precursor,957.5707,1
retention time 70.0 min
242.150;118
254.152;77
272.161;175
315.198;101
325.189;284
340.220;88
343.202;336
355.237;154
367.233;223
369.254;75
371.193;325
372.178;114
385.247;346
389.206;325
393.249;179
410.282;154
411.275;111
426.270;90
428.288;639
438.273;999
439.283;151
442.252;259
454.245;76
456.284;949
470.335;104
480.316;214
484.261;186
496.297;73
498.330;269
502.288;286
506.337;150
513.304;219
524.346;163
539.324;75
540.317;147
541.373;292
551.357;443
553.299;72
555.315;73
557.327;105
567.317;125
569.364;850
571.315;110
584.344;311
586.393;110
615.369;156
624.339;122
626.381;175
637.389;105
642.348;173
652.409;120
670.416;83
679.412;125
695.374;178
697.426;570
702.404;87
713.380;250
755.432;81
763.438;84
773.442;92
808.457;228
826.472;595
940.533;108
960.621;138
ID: ALASLLQEL (99%)
Modified residues: none
Chemical formula: C43H76N10O14
Error: +9.6 ppm
Share of listed intensity explained: 63%
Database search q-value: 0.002
Residues the ladder does not order: A1-L2
Ion assignments: 242.150 [int(LQ)] | 254.152 [int(LAS-H2O)] | 272.161 [int(LAS)] | 315.198 [a4] | 325.189 [b4-H2O] | 343.202 [b4] | 355.237 [int(LLQ)] | 371.193 [y3-H2O] | 385.247 [int(LASL)] | 389.206 [y3] | 428.288 [a5] | 438.273 [b5-H2O] | 439.283 [b5-H2O 13C] | 456.284 [b5] | 502.288 [y4] | 541.373 [a6] | 551.357 [b6-H2O] | 569.364 [b6] | 615.369 [y5] | 679.412 [b7-H2O] | 697.426 [b7] | 702.404 [y6] | 755.432 [y7-H2O] | 773.442 [y7] | 808.457 [b8-H2O] | 826.472 [b8] | 940.533 [precursor-NH3]

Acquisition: organism=Homo sapiens. Recorded for this sample: material: pancreatic islets; clinical group: non-diabetic donor; treatment: none (untreated); extract: HLA class I-bound peptides (W6/32 immunoprecipitation). No protease digestion was performed before the peptides were measured. Note that the instrument was timsTOF SCP.